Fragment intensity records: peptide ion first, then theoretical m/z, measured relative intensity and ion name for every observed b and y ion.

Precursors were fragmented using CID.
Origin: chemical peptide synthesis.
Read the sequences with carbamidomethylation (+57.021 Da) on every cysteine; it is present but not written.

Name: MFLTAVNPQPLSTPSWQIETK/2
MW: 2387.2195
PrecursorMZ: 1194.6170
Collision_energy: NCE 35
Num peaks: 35
377.203 2 y3
490.287 4 y4
493.248 1 b4
564.285 5 b5
618.346 9 y5
645.340 10 y11^2+
663.353 10 b6
777.396 14 b7
804.425 4 y6
806.422 6 y14^2+
863.444 8 y15^2+
874.449 2 b8
891.457 3 y7
948.497 2 y17^2+
988.510 58 y8
999.021 7 y18^2+
1002.508 15 b9
1055.563 5 y19^2+
1089.557 23 y9
1099.560 1 b10
1176.589 27 y10
1212.645 4 b11
1289.674 3 y11
1299.677 6 b12
1386.726 72 y12
1400.724 11 b13
1497.777 3 b14
1514.785 4 y13
1584.809 2 b15
1611.838 100 y14
1725.881 43 y15
1770.888 3 b16
1824.949 7 y16
1895.986 2 y17
1898.947 2 b17